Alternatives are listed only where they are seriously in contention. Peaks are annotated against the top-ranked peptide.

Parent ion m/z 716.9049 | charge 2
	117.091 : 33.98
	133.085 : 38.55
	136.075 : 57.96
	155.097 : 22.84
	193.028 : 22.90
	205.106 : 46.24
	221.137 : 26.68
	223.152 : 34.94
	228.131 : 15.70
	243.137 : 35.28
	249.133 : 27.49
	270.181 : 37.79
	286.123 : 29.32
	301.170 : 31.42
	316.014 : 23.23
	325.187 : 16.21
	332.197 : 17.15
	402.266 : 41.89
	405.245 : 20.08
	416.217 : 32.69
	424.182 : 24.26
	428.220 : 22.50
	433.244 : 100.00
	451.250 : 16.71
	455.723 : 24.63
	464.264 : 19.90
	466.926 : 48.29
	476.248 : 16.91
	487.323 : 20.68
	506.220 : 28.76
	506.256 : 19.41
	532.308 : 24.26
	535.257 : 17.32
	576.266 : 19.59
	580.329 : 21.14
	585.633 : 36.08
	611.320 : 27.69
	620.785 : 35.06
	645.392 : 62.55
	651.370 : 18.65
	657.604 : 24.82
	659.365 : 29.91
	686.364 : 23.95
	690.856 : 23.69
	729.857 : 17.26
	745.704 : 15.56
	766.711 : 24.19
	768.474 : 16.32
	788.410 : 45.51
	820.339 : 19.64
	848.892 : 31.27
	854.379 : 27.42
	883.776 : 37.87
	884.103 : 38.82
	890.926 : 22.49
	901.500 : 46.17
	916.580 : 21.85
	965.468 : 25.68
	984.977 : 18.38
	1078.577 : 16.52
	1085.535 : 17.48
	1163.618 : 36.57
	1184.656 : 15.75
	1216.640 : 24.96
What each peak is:
| m/z | ion |
|---|---|
| 402.27 | y4 |
| 659.37 | y7 +ADA |
| 788.41 | y8 +E |
| 901.50 | y9 +L |
| 451.25 | y9 2+ |
| 1163.62 | y11 +YV |
| 270.18 | b2 +[Carbamyl]-LL |
| 433.24 | b3 +Y |
| 532.31 | b4 +V |
| 645.39 | b5 +L |
| 405.25 | a3 |
| 136.08 | imm(Y) |
Call: [Carbamyl]-LLYVLEADAAIAK 0.75
Measured neutral mass: 1431.795 Da

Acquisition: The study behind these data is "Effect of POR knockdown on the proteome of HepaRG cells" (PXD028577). The sample was obtained from Homo sapiens. Conditions of this sample: strain: HepaRG; material: differentiated HepaRG cells. The protein sample was treated with trypsin for digestion. Instrument | 6550 iFunnel Q-TOF LC/MS.